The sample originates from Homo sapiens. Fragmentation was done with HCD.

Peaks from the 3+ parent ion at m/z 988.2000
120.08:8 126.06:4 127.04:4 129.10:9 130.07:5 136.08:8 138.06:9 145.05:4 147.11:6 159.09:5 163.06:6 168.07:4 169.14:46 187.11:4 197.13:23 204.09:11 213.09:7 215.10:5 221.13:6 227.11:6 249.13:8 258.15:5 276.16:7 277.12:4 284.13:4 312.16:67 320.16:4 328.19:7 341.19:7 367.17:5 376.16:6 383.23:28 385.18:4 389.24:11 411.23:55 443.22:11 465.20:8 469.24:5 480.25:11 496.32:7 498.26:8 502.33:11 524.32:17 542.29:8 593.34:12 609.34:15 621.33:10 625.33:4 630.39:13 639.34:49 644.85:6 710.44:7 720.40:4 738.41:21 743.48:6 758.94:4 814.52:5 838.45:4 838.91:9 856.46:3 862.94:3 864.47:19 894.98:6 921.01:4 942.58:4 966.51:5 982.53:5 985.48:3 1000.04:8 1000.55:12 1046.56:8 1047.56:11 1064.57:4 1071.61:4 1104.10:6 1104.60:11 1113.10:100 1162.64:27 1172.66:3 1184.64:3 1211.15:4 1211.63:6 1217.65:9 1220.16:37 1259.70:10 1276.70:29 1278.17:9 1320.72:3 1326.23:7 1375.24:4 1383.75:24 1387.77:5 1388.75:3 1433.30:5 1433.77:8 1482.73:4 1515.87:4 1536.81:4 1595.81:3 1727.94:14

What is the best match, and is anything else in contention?
  PVDVLDVPEGTLPDKQSTEQAIQLLEK [very strong, 99%]

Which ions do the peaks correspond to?
- 129.10: y1-H2O
- 130.07: y2-NH3++
- 147.11: y1
- 169.14: a2
- 187.11: int. VD-CO
- 197.13: b2
- 213.09: int. PD
- 215.10: int. VD
- 227.11: int. PE
- 258.15: y2-H2O
- 276.16: y2
- 284.13: int. PEG
- 312.16: b3
- 328.19: int. DVL
- 341.19: int. PDK
- 383.23: a4
- 385.18: int. PEGT
- 389.24: y3
- 411.23: b4
- 443.22: int. DVLD
- 469.24: int. PDKQ
- 496.32: a5
- 498.26: int. PEGTL
- 502.33: y4
- 524.32: b5
- 621.33: b6-H2O
- 630.39: y5
- 639.34: b6
- 720.40: b7-H2O
- 738.41: b7
- 743.48: y6
- 814.52: y7
- 864.47: y15++
- 921.01: y16++
- 942.58: y8
- 982.53: prec-NH3+++
- 1000.04: y18++
- 1000.55: y18++ isotope
- 1064.57: y19++
- 1071.61: y9
- 1104.10: y20-H2O++
- 1104.60: y20-NH3++
- 1113.10: y20++
- 1162.64: y21++
- 1172.66: y10
- 1211.15: y22-H2O++
- 1211.63: y22-NH3++
- 1217.65: b12-H2O
- 1220.16: y22++
- 1259.70: y11
- 1276.70: y23++
- 1326.23: y24++
- 1375.24: y25-NH3++
- 1383.75: y25++
- 1387.77: y12
- 1515.87: y13
- 1727.94: y15

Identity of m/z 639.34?
m/z 639.34: b6, the first 6 residues (PVDVLD), charge 1+.

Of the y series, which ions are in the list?
y1, y2, y3, y4, y5, y6, y7, y8, y9, y10, y11, y12, y13, y15, y16, y18, y19, y20, y21, y22, y23, y24 and y25.